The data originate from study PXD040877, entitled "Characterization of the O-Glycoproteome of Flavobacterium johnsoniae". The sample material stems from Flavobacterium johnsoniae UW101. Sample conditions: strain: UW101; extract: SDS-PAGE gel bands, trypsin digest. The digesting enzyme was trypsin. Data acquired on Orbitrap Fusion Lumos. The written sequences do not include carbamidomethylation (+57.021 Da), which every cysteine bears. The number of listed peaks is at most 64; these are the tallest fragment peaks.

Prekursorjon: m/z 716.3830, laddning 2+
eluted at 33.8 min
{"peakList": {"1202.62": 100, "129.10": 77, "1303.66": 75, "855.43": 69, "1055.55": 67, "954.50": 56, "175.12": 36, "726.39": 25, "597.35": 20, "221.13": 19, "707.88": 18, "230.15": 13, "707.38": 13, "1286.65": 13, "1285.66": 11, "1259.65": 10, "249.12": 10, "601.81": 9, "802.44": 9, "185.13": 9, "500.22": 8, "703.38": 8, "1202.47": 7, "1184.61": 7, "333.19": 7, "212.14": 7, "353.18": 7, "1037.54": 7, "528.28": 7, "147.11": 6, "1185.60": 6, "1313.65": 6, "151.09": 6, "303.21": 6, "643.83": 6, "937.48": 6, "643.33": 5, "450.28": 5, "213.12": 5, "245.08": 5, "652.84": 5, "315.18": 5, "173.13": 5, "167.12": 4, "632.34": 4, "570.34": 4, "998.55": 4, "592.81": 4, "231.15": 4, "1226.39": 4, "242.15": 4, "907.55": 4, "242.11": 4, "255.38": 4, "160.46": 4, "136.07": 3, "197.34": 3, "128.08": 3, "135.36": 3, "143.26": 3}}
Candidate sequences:
1. KTFTVEEFFKR (confidence 99%)
PTMs: none; Explained intensity: 72%; Bonds covered: 10 of 10; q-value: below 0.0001; Organism: Flavobacterium johnsoniae; Precursor neutral mass: 1430.751 Da
Annotated peaks: {"175.12": "y1", "303.21": "y2", "450.28": "y3", "597.35": "y4", "726.39": "y5", "855.43": "y6", "954.50": "y7", "1055.55": "y8", "528.28": "y8^2", "1202.62": "y9", "601.81": "y9^2", "1303.66": "y10", "230.15": "b2", "937.48": "y7-NH3", "1037.54": "y8-H2O", "1184.61": "y9-H2O", "1185.60": "y9-NH3", "592.81": "y9-H2O^2", "1285.66": "y10-H2O", "1286.65": "y10-NH3", "643.33": "y10-H2O^2", "643.83": "y10-NH3^2", "212.14": "b2-H2O", "213.12": "b2-NH3", "707.38": "prec-H2O^2", "707.88": "prec-NH3^2", "221.13": "int(TF-CO)", "249.12": "int(TF)"}